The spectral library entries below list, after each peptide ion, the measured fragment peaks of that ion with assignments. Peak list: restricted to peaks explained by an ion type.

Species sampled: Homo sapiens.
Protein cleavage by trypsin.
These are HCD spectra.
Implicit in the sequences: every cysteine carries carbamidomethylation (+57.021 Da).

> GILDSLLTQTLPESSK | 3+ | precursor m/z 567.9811
(129.103, 49) y1-H2O;
(143.118, 650) a2;
(147.113, 37) y1;
(171.113, 183) b2;
(173.129, 51) internal SL-CO;
(183.113, 29) internal SL-H2O;
(187.144, 47) internal LT-CO;
(199.108, 51) internal PE-CO;
(201.124, 76) internal SL;
(203.067, 24) internal DS;
(212.103, 53) internal TQ-H2O;
(215.139, 37) internal LT;
(227.103, 97) internal PE;
(229.119, 73) internal LD;
(230.114, 68) internal TQ;
(234.145, 46) y2;
(274.140, 54) y5++;
(284.197, 38) b3;
(296.124, 32) internal PES-H2O;
(296.197, 26) internal SLL-H2O;
(298.140, 191) internal LDS-H2O;
(303.167, 32) y3-H2O;
(314.134, 86) internal PES;
(314.208, 24) internal SLL;
(316.151, 137) internal LDS;
(321.177, 252) y3;
(399.226, 23) b4;
(401.167, 48) internal PESS;
(429.235, 55) internal ILDS;
(432.209, 35) y4-H2O;
(436.228, 29) y8-H2O++;
(450.221, 50) y4;
(468.245, 28) b5-H2O;
(486.257, 29) b5;
(529.262, 110) y5-H2O;
(547.273, 1000) y5;
(581.330, 35) b6-H2O;
(599.341, 41) b6;
(642.345, 24) y6-H2O;
(660.357, 144) y6;
(761.405, 181) y7;
(871.453, 29) y8-H2O;
(872.442, 70) y8-NH3;
(889.466, 27) y8;
(972.501, 75) y9-H2O;
(990.511, 82) y9;
(1085.584, 39) y10-H2O;
(1103.596, 24) y10
Confidence in the match: near certain

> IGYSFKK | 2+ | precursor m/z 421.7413
(120.081, 47) Imm-F;
(129.102, 523) y1-H2O;
(130.087, 33) y1-NH3;
(136.076, 358) Imm-Y;
(143.117, 95) a2;
(147.113, 104) y1;
(171.113, 159) b2;
(257.197, 24) y2-H2O;
(275.208, 125) y2;
(276.170, 191) internal FK;
(290.114, 45) internal GYS-H2O;
(308.125, 29) internal GYS;
(336.688, 45) y5++;
(509.308, 247) y4;
(672.370, 247) y5;
(711.382, 32) y6-H2O;
(729.391, 1000) y6
Confidence in the match: near certain

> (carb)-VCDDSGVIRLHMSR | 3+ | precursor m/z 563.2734
(133.043, 90) Imm-C(cam);
(143.082, 91) b1;
(175.119, 57) y1;
(276.065, 35) internal CD;
(303.113, 25) b2;
(391.092, 23) internal CDD;
(393.193, 29) y3;
(456.764, 31) y7++;
(515.913, 57) y13+++;
(530.255, 40) y4;
(534.808, 119) y9++;
(578.325, 421) y10++;
(626.833, 35) y11-H2O++;
(627.329, 35) y11-NH3++;
(635.838, 382) y11++;
(643.335, 36) y5;
(684.345, 43) y12-H2O++;
(684.846, 60) y12-H2O++ 13C;
(693.352, 515) y12++;
(764.361, 73) y13-H2O++;
(764.854, 122) y13-NH3++;
(773.367, 1000) y13++;
(895.494, 36) y7-NH3
Confidence in the match: near certain